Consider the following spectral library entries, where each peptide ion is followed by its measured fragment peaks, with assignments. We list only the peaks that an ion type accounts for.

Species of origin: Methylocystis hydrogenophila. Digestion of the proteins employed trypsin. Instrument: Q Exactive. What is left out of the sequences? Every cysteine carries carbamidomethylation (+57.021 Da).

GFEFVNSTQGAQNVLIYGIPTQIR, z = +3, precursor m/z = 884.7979
199.181, 7 [internal-LI-CO] | 205.098, 13 [b2] | 227.175, 7 [internal-LI] | 334.140, 17 [b3] | 334.177, 6 [internal-IYG] | 453.211, 5 [a4] | 481.209, 14 [b4] | 580.276, 17 [b5]
597.342, 6 [y5-NH3] | 614.363, 100 [y5] | 694.325, 5 [b6] | 727.449, 15 [y6] | 784.468, 78 [y7] | 947.532, 83 [y8] | 1060.620, 43 [y9] | 1173.700, 37 [y10]
1289.679, 8 [y23-NH3^2] | 1380.621, 7 [b13] | 1479.686, 7 [b14]
Match confidence: 99%